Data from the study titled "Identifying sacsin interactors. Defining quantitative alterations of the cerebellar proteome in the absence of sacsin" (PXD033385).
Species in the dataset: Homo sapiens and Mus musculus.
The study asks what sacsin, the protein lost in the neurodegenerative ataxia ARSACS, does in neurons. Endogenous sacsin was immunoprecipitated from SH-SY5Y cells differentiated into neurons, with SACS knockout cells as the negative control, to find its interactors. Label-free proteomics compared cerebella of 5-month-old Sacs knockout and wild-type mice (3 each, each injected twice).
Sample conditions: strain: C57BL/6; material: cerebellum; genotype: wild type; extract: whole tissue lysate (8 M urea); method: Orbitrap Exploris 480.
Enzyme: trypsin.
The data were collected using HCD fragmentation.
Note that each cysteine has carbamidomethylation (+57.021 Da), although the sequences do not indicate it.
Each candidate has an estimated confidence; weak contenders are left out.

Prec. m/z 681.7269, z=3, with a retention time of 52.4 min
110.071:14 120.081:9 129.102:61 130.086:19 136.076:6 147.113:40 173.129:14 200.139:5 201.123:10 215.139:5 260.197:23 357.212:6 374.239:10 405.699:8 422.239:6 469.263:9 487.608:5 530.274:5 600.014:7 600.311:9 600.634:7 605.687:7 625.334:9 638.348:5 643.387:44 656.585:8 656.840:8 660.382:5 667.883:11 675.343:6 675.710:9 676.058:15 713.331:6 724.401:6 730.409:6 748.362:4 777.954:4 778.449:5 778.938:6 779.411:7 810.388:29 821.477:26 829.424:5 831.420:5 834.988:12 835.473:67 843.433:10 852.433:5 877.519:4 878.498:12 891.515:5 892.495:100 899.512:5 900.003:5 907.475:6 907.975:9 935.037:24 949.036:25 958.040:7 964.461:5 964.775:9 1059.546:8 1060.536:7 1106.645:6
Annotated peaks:
147.113 → y1
260.197 → y2
374.239 → y3
1106.645 → y11
660.382 → y13^2
605.687 → y17^3
643.387 → y18^3
724.401 → b6
469.263 → b8^2
625.334 → b12^2
730.409 → b14^2
778.938 → b15^2
835.473 → b16^2
892.495 → b17^2
949.036 → b18^2
129.102 → y1-18
130.086 → y1-17
357.212 → y3-17
899.512 → y17-17^2
201.123 → a2
676.058 → precursor-17^3
422.239 → internal PPLN
Peptide call: DLPRIEGRPGASLPPLNLK
Match confidence: highly likely, 90%
Mods: none
Monoisotopic mass: 2042.1637 Da
Backbone bonds with an ion: 10 of 18
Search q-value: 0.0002
Precursor neutral mass: 2042.159 Da
Residues the ladder does not order: P3-E6, G7-R8, P9-S12, L13-P14